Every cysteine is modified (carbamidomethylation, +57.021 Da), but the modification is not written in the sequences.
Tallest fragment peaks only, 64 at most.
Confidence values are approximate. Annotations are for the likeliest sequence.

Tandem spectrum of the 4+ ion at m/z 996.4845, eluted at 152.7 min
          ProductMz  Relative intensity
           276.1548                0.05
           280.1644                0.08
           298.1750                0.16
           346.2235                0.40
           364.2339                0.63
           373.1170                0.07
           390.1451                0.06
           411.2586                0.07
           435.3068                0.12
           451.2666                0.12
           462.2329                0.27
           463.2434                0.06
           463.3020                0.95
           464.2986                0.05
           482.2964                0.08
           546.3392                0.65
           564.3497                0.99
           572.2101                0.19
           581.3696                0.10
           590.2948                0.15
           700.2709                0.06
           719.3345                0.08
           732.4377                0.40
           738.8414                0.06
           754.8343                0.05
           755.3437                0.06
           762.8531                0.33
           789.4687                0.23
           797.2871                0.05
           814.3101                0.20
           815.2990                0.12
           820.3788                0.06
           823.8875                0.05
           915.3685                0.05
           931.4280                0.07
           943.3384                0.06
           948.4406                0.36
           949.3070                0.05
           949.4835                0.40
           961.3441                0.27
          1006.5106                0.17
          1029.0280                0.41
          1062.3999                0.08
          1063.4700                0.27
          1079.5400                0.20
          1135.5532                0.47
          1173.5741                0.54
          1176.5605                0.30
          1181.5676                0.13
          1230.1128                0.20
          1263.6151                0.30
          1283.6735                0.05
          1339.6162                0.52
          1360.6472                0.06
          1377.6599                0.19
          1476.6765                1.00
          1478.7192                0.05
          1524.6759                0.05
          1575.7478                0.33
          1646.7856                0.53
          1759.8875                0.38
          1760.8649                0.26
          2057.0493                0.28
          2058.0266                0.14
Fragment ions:
mz,ion
276.1548,y2 +EK
462.2329,y3 +W
590.2948,y4 +Q
719.3345,y5 +E
820.3788,y6 +T
948.4406,y7 +Q
1063.4700,y8 +D
1176.5605,y9 +L
1339.6162,y10 +Y
1476.6765,y11 +H
738.8414,y11^2
1575.7478,y12 +V
1646.7856,y13 +A
823.8875,y13^2
1759.8875,y14 +I
2057.0493,y17 +PTV
1029.0280,y17^2
1079.5400,y18^2 +T
1173.5741,y20^2 +GM
1230.1128,y21^2 +I
1360.6472,y23^2 +NM(ox)
364.2339,b3 +HLI
463.3020,b4 +V
564.3497,b5 +T
732.4377,b7 +PA
789.4687,b8 +G
949.4835,b9 +C
1006.5106,b10 +G
1135.5532,b11 +E
1263.6151,b12 +Q
1377.6599,b13 +N
1524.6759,b14 +M(ox)
762.8531,b14^2
931.4280,y7-NH3
346.2235,b3-H2O
546.3392,b5-H2O
435.3068,a4
280.1644,internal VTP-H2O
298.1750,internal VTP
390.1451,internal QNM(ox)
411.2586,internal IVTP
482.2964,internal PTVIA
572.2101,internal PAGCGE
Peptide call: HLIVTPAGCGEQNM(ox)IGMTPTVIAVHYLDQTEQWEK (near certain, 98%)
Mods: oxidation on M14 | Monoisotopic mass: 3981.9063 Da | Bonds covered: 27 of 34 | Measured neutral mass: 3981.909 Da

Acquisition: The digest was prepared with trypsin. The instrument in this experiment was Q Exactive Plus.